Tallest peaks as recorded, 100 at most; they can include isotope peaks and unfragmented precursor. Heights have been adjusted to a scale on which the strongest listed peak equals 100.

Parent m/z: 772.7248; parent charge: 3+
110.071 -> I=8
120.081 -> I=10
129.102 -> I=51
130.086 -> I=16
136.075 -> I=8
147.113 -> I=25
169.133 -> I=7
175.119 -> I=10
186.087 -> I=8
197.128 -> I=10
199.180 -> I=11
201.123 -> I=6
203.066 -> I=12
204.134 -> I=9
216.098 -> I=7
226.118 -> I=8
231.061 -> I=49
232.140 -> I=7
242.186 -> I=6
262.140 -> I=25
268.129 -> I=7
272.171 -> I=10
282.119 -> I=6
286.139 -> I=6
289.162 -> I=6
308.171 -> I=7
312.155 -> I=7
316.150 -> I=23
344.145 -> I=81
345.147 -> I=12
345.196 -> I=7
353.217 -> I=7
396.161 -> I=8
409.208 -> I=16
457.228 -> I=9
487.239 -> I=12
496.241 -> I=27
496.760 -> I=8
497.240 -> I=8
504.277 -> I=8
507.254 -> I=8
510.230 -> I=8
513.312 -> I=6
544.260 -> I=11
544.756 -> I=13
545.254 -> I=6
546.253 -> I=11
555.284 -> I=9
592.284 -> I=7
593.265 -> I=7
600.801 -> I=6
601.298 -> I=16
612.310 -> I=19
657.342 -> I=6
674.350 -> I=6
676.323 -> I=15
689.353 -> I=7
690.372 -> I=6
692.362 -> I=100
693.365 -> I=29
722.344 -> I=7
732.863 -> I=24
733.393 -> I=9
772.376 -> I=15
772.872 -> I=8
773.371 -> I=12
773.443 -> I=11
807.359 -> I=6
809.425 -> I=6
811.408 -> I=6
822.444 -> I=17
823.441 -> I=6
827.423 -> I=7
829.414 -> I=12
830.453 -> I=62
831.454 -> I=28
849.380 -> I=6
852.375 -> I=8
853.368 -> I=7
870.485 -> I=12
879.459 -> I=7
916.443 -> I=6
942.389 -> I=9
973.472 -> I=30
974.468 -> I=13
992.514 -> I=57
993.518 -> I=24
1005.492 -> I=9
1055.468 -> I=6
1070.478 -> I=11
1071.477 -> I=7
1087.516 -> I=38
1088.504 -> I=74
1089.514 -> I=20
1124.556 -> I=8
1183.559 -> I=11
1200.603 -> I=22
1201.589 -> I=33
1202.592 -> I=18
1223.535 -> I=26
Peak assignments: 147.113: y1, 262.140: y2, 409.208: y3, 496.241: y4, 692.362: y6, 829.414: y7, 916.443: y8, 973.472: y9, 487.239: y9(2+), 1087.516: y10, 544.260: y10(2+), 1200.603: y11, 600.801: y11(2+), 657.342: y12(2+), 129.102: y1-H2O, 130.086: y1-NH3, 674.350: y6-H2O, 811.408: y7-H2O, 1070.478: y10-NH3, 1183.559: y11-NH3, 592.284: y11-NH3(2+), 282.119: int GSH, 344.145: int DDI, 396.161: int NGSH, 457.228: int DDIL, 546.253: int PVSFD, 110.071: immonium H, 120.081: immonium F, 136.075: immonium Y, 345.147: int DDI+i, 497.240: y4+i, 693.365: y6+i, 974.468: y9+i, 1071.477: y10-NH3+i
Best hit: [+42.0106]-LYVQARDDILNGSHPVSFDK (firm, 99%)
Precursor mass error: -0.9 ppm
Bond coverage: 11 of 19
Order taken from the database: L1-D8, P15-V16

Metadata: The sample was sourced from Homo sapiens. Conditions of this sample: clinical group: histologically normal; time: adult; material: testis; extract: basic reversed-phase peptide fractionation; method: basic reversed-phase fractionation, LTQ Orbitrap Elite; fraction: 05. Ions fragmented via HCD.